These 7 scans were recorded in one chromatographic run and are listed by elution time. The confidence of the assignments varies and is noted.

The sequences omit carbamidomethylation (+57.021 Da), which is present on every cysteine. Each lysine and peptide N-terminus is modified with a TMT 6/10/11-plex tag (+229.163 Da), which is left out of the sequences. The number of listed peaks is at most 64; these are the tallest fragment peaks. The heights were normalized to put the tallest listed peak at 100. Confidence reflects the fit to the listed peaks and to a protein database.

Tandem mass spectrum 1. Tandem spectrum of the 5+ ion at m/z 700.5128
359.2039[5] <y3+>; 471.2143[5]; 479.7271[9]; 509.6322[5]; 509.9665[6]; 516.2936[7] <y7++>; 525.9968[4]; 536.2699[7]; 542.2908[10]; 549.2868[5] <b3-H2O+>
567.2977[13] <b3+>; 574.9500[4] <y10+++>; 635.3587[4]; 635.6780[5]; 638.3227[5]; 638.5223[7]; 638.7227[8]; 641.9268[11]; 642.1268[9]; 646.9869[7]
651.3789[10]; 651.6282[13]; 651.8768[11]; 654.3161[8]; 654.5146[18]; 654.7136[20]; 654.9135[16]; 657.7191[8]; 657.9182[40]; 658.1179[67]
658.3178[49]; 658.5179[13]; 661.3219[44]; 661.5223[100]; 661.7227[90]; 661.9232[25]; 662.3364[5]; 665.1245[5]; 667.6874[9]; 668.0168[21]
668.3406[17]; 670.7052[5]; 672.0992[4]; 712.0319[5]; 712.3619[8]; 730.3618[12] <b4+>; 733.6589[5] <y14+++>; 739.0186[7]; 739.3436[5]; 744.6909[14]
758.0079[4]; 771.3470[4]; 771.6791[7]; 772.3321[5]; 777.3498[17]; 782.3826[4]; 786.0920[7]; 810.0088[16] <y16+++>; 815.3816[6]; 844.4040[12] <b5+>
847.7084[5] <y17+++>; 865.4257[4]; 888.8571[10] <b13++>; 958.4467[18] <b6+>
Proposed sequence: YSSYNNLNDGHS[Phospho]DKS[Phospho]S[Phospho]SNNKPSR
Probability correct: 35%
Competing matches: YSSYNNLNDGHS[Phospho]DKSS[Phospho]S[Phospho]NNKPSR 15%; YSSYNNLNDGHS[Phospho]DKS[Phospho]SS[Phospho]NNKPSR 10%; YSSYNNLNDGHSDKS[Phospho]S[Phospho]S[Phospho]NNKPSR 5%; something else 35%

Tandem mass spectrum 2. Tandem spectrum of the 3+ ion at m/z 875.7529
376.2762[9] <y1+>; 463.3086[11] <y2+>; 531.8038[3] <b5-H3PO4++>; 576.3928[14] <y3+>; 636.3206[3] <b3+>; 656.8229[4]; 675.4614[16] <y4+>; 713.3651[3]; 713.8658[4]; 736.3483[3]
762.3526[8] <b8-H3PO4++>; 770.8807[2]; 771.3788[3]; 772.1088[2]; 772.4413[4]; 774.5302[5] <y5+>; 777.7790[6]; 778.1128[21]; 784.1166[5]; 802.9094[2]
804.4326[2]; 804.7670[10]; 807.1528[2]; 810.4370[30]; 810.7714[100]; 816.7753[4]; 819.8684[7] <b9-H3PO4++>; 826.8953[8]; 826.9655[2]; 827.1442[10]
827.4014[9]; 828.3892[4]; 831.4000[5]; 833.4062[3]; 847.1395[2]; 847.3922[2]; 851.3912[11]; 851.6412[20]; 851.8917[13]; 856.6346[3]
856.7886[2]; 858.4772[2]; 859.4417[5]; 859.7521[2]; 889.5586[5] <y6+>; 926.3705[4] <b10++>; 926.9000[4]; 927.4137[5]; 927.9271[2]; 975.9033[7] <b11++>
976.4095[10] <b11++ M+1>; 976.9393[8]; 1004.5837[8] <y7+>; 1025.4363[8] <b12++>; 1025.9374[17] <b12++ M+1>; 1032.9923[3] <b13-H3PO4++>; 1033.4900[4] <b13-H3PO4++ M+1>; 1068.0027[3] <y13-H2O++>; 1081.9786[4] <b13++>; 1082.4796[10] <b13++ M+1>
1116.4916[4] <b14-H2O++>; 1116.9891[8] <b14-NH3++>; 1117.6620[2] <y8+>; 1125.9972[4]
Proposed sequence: ENYS[Phospho]KS[Phospho]T[Phospho]IDDVVISK
Probability correct: 95%
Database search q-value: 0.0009

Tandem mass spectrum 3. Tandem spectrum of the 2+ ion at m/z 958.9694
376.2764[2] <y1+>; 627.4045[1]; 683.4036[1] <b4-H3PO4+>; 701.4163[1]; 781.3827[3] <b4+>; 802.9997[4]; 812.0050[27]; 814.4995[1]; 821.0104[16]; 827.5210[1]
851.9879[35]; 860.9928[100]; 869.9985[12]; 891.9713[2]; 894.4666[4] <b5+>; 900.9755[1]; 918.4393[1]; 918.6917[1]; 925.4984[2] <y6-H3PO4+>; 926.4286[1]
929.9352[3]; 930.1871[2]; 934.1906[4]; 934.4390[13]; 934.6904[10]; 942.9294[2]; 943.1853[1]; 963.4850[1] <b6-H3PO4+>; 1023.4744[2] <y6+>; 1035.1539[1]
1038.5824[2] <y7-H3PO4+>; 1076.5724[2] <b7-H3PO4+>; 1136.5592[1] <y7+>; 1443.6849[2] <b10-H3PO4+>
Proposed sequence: RIS[Phospho]DIS[Phospho]LS[Phospho]SLK
Probability correct: 40%
Competing matches: RIS[Phospho]DIS[Phospho]LSS[Phospho]LK 35%; RIS[Phospho]DISLS[Phospho]S[Phospho]LK 10%

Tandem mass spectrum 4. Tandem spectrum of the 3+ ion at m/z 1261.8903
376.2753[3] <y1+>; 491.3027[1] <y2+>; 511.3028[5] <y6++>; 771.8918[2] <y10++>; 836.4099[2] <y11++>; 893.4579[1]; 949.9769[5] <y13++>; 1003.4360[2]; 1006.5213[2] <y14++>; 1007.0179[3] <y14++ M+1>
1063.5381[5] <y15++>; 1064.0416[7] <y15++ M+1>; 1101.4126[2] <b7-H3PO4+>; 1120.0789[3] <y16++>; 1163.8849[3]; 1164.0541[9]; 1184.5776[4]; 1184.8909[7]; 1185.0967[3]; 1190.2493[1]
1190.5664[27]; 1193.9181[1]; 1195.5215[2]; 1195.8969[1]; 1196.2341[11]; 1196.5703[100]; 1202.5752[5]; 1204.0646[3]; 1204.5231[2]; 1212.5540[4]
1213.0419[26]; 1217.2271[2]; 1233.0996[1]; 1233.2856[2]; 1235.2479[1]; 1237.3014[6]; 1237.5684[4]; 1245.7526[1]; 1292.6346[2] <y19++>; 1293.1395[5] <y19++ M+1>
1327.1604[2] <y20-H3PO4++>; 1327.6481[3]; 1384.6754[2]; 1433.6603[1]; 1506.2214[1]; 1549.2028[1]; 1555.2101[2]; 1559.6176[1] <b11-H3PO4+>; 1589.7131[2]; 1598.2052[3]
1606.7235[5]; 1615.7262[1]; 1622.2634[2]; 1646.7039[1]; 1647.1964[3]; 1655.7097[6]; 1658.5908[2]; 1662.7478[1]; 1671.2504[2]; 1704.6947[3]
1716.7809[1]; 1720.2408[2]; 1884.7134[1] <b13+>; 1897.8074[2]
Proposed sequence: DYS[Phospho]NENS[Phospho]SEEININIEENYDRFNIDK at M+1
Probability correct: 50%
Competing matches: DY[Phospho]SNENS[Phospho]SEEININIEENYDRFNIDK at M+1 20%; DY[Phospho]S[Phospho]NENSSEEININIEENYDRFNIDK at M+1 5%; something else 25%

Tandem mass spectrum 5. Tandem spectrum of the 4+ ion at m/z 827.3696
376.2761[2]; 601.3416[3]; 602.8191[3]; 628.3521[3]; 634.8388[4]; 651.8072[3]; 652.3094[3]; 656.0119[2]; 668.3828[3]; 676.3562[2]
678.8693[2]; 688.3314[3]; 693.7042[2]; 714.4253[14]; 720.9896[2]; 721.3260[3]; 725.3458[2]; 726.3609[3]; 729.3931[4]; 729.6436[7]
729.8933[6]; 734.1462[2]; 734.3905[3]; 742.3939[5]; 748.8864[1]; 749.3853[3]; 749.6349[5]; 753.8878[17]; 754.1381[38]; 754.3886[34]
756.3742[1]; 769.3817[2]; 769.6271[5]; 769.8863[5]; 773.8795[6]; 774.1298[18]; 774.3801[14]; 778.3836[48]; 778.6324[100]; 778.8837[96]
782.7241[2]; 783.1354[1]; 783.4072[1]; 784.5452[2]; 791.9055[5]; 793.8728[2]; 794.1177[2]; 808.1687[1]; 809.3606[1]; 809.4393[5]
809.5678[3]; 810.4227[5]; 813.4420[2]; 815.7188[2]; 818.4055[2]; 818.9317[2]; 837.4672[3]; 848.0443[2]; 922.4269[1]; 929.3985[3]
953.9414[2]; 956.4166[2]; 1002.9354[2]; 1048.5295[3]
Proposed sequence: unidentified

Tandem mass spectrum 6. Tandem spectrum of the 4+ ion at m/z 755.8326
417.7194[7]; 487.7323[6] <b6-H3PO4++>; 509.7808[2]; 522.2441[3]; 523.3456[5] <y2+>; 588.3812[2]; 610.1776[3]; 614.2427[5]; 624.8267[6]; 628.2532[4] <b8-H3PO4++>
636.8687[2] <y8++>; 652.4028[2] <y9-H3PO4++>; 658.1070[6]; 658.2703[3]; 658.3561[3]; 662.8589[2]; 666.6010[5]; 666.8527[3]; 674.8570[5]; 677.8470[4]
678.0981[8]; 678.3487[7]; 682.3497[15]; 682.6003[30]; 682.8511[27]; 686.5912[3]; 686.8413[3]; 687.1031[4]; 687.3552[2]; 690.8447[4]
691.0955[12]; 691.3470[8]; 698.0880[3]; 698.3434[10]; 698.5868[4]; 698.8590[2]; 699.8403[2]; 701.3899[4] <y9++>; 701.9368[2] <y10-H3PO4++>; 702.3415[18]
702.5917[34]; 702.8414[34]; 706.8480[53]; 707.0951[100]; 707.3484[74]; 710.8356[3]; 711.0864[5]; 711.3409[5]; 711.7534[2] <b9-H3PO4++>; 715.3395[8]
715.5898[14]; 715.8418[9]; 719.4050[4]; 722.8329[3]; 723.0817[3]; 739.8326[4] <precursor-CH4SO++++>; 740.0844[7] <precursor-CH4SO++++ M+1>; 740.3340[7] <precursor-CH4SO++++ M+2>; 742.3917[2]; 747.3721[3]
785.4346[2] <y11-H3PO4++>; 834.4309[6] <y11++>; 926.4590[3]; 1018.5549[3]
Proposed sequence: M[Oxidation]REENS[Phospho]S[Phospho]NS[Phospho]VEIIRLSS[Phospho]FK
Probability correct: 50%
Competing matches: M[Oxidation]REENS[Phospho]S[Phospho]NS[Phospho]VEIIRLS[Phospho]SFK 35%

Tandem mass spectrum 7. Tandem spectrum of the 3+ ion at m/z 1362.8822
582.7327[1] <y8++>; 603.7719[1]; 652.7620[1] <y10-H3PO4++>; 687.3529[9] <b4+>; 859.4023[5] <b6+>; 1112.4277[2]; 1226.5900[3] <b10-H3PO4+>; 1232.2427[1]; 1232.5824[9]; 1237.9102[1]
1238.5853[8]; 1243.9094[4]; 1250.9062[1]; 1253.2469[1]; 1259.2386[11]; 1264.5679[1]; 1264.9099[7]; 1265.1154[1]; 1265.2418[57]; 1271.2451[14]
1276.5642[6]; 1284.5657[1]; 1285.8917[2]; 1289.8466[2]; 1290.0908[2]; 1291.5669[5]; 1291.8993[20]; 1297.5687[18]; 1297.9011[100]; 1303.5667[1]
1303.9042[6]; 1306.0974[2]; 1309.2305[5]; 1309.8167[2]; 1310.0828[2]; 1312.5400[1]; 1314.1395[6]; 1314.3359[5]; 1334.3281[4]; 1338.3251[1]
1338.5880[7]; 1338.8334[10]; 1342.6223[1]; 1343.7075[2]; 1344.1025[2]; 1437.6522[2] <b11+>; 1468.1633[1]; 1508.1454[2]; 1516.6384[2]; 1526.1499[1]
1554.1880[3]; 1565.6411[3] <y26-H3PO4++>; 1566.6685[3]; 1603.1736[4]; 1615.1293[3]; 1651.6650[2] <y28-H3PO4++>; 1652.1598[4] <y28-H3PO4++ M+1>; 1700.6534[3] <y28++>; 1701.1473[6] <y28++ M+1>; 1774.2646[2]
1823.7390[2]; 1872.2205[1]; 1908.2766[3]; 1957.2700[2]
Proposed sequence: DNLDGDS[Phospho]NAIIESINEVM[Oxidation]NAEDAS[Phospho]S[Phospho]VS[Phospho]ERRDR
Probability correct: 45%
Competing matches: DNLDGDS[Phospho]NAIIES[Phospho]INEVM[Oxidation]NAEDASS[Phospho]VS[Phospho]ERRDR 5%; something else 50%

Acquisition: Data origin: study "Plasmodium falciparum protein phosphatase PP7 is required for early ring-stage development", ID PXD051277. Sample from Plasmodium falciparum 3D7. Recorded for this sample: strain: 3D7 DiCre PP7-HA:loxP; material: schizonts (saponin-lysed parasite pellet); medium: RPMI 1640 with Albumax II in human erythrocytes; extract: SMOAC phosphopeptide enrichment, basic reversed-phase fractionation; tmt channels: vehicle (DMSO) vs rapamycin-induced PP7 disruption, 5 each; fraction: fraction 4. Digest: trypsin. Acquisition: CID on Orbitrap Eclipse.